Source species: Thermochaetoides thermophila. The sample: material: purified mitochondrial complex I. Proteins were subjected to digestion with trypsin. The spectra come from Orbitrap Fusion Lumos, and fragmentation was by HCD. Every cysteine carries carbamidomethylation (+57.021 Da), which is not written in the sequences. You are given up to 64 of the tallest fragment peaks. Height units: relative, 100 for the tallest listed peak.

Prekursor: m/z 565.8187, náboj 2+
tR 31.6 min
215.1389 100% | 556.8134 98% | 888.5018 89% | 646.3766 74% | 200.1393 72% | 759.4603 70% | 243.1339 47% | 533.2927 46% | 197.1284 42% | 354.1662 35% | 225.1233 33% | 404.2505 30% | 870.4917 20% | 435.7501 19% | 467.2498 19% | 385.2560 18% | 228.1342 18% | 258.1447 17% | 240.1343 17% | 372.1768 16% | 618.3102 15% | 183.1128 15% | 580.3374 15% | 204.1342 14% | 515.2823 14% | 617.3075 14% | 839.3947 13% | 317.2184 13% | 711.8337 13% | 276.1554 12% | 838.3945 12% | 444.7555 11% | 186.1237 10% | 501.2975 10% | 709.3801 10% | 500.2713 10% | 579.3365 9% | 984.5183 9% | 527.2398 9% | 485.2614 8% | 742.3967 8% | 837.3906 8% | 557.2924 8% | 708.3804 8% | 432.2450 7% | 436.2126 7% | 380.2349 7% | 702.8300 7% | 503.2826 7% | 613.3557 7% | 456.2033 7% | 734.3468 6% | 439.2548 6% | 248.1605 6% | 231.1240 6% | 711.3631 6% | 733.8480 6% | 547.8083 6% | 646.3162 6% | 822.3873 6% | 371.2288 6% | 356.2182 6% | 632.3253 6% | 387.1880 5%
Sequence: ELELLEKEK
Assignment confidence: almost certain, 99%
PTMs: none | Intensity explained: 65% | Bonds covered: 8 of 8 | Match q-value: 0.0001 | From protein: Phosphotransferase (CTHT_0041180, G0SA67) | Protein's organism: Chaetomium thermophilum | Observed mass: 1129.623 Da | Residues the ladder does not order: none
Identified fragments: 215.1389 -> a2; 556.8134 -> p-H2O^2; 888.5018 -> y7; 646.3766 -> y5; 759.4603 -> y6; 243.1339 -> b2; 533.2927 -> y4; 354.1662 -> b3-H2O; 225.1233 -> b2-H2O; 404.2505 -> y3; 870.4917 -> y7-H2O; 435.7501 -> y7-H2O^2; 467.2498 -> b4-H2O; 258.1447 -> y2-H2O; 372.1768 -> b3; 580.3374 -> b5-H2O; 515.2823 -> y4-H2O; 276.1554 -> y2; 444.7555 -> y7^2; 501.2975 -> y8^2; 709.3801 -> b6-H2O; 500.2713 -> int LEKE; 984.5183 -> b8; 485.2614 -> b4; 380.2349 -> y6^2; 371.2288 -> y6-H2O^2; 356.2182 -> int LEL; 387.1880 -> int EKE
Probably mixed in: RIMTDYGFEGHPLR, charge 3, m/z 564.62; its peaks: 385.2560 -> y3; 579.3365 -> y5; 617.3075 -> b5; 708.3804 -> y6; 837.3906 -> b7